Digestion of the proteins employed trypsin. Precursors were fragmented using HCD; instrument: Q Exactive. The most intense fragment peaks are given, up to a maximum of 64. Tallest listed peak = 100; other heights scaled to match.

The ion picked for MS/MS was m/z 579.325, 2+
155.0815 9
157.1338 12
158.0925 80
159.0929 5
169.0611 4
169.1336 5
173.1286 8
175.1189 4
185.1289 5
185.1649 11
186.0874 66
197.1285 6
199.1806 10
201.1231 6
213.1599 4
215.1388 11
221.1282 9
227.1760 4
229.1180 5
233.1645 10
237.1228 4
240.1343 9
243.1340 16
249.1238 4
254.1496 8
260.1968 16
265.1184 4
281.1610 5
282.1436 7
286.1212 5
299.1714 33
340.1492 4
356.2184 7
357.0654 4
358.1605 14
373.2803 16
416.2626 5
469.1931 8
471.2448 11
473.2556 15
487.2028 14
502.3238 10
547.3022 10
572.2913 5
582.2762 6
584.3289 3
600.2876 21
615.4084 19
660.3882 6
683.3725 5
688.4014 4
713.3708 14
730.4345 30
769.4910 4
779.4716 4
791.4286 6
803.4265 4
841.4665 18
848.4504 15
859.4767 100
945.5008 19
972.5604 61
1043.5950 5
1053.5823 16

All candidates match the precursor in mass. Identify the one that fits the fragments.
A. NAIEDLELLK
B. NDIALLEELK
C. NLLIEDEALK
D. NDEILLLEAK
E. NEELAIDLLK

NAIEDLELLK, labeled A. Matched b and y ion counts: 10 for A, 2 for B, 2 for C, 1 for D and 3 for E.

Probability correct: 0.99
Marked peaks: 157.1338: internal-AI-CO, 158.0925: a2+, 169.0611: b2-NH3+, 185.1289: internal-AI, 186.0874: b2+, 199.1806: internal-LL-CO, 201.1231: internal-DL-CO, 215.1388: internal-IE-CO, 227.1760: internal-LL, 229.1180: internal-DL, 243.1340: internal-IE, 260.1968: y2+, 281.1610: b3-H2O+, 282.1436: b3-NH3+, 299.1714: b3+, 340.1492: internal-IED-H2O, 356.2184: internal-LEL, 358.1605: internal-IED, 373.2803: y3+, 471.2448: internal-IEDL, 487.2028: internal-EDLE, 502.3238: y4+, 615.4084: y5+, 730.4345: y6+, 841.4665: y7-H2O+, 859.4767: y7+, 972.5604: y8+, 1043.5950: y9+
Apparently also in the isolation window: IVPGMLMGALR, charge 2, m/z 579.33; its peaks: 175.1189: y1+, 213.1599: b2+, 416.2626: y4+, 547.3022: y5+, 660.3882: y6+, 791.4286: y7+, 848.4504: y8+, 945.5008: y9+